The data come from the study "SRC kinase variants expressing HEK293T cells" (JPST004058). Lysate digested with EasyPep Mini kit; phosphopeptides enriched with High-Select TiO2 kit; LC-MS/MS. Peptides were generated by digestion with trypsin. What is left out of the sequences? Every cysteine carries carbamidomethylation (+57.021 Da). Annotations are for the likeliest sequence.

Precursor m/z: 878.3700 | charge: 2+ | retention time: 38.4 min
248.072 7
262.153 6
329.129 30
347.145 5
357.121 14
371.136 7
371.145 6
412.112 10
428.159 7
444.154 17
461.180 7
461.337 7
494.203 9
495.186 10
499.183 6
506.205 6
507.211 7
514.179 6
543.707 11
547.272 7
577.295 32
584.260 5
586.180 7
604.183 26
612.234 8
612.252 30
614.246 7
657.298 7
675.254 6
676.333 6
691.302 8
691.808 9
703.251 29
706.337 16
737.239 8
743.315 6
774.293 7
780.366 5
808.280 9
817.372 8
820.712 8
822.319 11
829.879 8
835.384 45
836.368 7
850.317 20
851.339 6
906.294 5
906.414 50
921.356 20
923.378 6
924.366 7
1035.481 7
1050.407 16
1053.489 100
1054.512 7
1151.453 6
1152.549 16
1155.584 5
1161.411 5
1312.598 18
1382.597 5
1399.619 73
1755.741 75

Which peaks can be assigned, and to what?
262.15 -> y2+; 577.30 -> y5+; 706.34 -> y6+; 835.38 -> y7+; 906.41 -> y8+; 1053.49 -> y9+; 1152.55 -> y10+; 1312.60 -> y11+; 1399.62 -> y12+; 357.12 -> b2+; 444.15 -> b3+; 604.18 -> b4+; 703.25 -> b5+; 850.32 -> b6+; 921.36 -> b7+; 1050.41 -> b8+; 817.37 -> y7-H2O+; 1035.48 -> y9-H2O+; 1382.60 -> y12-NH3+; 691.30 -> y12-H2O++; 691.81 -> y12-NH3++; 586.18 -> b4-H2O+; 1161.41 -> b9-H2O+; 329.13 -> a2+; 675.25 -> a5+; 1755.74 -> precursor+; 248.07 -> internal-SC; 494.20 -> internal-SCVF

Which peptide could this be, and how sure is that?
Y[Phospho]ISCVFAEESDLSR (prob. 0.99)

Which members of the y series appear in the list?
y2, y5, y6, y7, y8, y9, y10, y11 and y12.

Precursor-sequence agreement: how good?
A theoretical m/z of 878.3684 puts the error at +1.8 ppm.

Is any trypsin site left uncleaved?
None.